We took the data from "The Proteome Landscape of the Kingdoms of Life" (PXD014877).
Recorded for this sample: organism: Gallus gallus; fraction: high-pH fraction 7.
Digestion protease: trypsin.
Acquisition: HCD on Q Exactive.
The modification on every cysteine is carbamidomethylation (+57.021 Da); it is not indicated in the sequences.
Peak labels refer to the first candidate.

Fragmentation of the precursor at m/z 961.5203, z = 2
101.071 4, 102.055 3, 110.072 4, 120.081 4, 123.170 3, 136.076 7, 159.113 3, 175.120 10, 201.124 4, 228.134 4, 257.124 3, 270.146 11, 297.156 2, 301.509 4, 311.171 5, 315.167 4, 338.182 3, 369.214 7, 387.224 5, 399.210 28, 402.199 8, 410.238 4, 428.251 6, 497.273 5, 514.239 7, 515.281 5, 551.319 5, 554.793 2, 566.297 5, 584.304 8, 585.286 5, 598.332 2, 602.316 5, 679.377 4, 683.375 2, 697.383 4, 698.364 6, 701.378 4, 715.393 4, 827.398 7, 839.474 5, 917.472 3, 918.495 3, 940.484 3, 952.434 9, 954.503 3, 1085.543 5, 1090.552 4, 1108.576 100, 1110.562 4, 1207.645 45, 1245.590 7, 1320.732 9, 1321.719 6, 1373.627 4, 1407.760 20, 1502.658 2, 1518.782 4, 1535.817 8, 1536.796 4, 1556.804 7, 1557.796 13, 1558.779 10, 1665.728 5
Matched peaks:
175.120,y1 +R
399.210,y3 +SH
514.239,y4 +N(deam)
698.364,y6 +IA
827.398,y7 +E
940.484,y8 +L
1108.576,y10 +PA
554.793,y10 2+
1207.645,y11 +V
1320.732,y12 +I
1407.760,y13 +S
1535.817,y14 +Q
201.124,b2 +IS
387.224,b4 +SV
515.281,b5 +Q
602.316,b6 +S
715.393,b7 +I
1518.782,y14-NH3
270.146,b3-H2O
369.214,b4-H2O
497.273,b5-H2O
584.304,b6-H2O
585.286,b6-NH3
697.383,b7-H2O
228.134,int. VQ
297.156,int. SVQ-H2O
315.167,int. SVQ
402.199,int. SSVQ
428.251,int. VQSI
101.071,Q immonium
102.055,E immonium
110.072,H immonium
Top candidate: ISSVQSIVPALEIAN(deam)SHR (0.99)
Modifications: deamidation on N15 | Molecular formula: C83H140N24O28 | Theoretical neutral mass: 1921.0269 Da | Mass error: -0.4 ppm | Bonds covered: 12 of 17 | From protein: 60 kDa heat shock protein, mitochondrial (HSPD1, Q5ZL72) | Protein positions: 251-268 | Species: Gallus gallus | Residues the ladder does not order: I1-S2, S3-V4, P9-A10, I13-A14, S16-H17